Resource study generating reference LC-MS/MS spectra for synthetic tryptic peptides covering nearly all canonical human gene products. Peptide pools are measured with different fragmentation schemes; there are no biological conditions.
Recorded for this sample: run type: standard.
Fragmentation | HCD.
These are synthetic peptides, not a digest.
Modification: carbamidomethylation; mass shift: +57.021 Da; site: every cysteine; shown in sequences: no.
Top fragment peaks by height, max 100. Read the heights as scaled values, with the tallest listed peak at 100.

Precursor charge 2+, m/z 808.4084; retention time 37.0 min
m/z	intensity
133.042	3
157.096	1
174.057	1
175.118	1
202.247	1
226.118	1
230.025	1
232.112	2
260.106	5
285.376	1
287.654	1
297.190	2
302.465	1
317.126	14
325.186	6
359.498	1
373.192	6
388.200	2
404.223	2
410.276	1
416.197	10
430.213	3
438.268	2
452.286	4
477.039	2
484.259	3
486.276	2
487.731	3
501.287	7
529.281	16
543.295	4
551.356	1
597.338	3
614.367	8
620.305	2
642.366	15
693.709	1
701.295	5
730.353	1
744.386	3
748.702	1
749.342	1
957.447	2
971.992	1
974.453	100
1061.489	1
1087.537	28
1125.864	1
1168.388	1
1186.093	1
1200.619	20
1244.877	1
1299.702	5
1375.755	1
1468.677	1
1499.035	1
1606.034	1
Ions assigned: [(974.453, "y9"), (1087.537, "y10"), (1200.619, "y11"), (529.281, "b5"), (642.366, "b6"), (317.126, "b3"), (416.197, "b4"), (614.367, "a6"), (501.287, "a5"), (373.192, "internal-CVL"), (1299.702, "y12"), (260.106, "internal-VC"), (452.286, "internal-LLPQ"), (487.731, "y9(2+)"), (133.042, "immonium C(cam)"), (486.276, "internal-CVLL"), (232.112, "internal-VC-CO"), (620.305, "y6"), (388.200, "a4"), (404.223, "y4"), (730.353, "y13(2+)"), (226.118, "internal-PQ"), (175.118, "y1"), (749.342, "y7"), (157.096, "b2")]
Peptide candidates: {"GVCVLLPQESEAASR": "99%"}
PTMs: only the fixed ones; Calculated monoisotopic mass: 1614.8036 Da; Bond coverage: 9 of 14; Observed mass: 1614.802 Da